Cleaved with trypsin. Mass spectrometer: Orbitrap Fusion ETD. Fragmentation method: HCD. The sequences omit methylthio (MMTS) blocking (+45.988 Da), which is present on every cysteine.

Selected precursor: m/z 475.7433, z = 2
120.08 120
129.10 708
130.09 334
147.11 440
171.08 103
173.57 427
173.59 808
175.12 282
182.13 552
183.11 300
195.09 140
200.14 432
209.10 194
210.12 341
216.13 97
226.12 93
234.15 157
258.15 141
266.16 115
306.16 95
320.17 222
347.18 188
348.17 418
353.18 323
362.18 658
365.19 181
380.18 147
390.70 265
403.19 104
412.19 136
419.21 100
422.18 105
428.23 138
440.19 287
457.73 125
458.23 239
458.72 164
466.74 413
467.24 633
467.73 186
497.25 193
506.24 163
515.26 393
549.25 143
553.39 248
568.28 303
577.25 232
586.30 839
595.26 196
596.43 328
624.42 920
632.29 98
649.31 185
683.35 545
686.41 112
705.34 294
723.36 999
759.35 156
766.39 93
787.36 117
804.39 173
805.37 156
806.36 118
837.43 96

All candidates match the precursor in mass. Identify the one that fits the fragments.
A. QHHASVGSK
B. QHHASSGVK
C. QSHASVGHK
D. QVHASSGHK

Answer D: QVHASSGHK.

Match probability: 99%
Annotation: y1+ +K = 147.11; y4+ +SGH = 428.23; y5+ +S = 515.26; y6+ +A = 586.30; y7+ +H = 723.36; y7++ = 362.18; b3+ +QVH = 365.19; y1-H2O+ = 129.10; y1-NH3+ = 130.09; y2-H2O+ = 266.16; y5-H2O+ = 497.25; y6-H2O+ = 568.28; y7-H2O+ = 705.34; y7-H2O++ = 353.18; b2-H2O+ = 210.12; b3-H2O+ = 347.18; b3-NH3+ = 348.17; b4-NH3+ = 419.21; b5-NH3+ = 506.24; b7-H2O+ = 649.31; b8-NH3+ = 787.36; a2+ = 200.14; precursor-H2O++ = 466.74; precursor-NH3++ = 467.24; int(GH) = 195.09; int(HA) = 209.10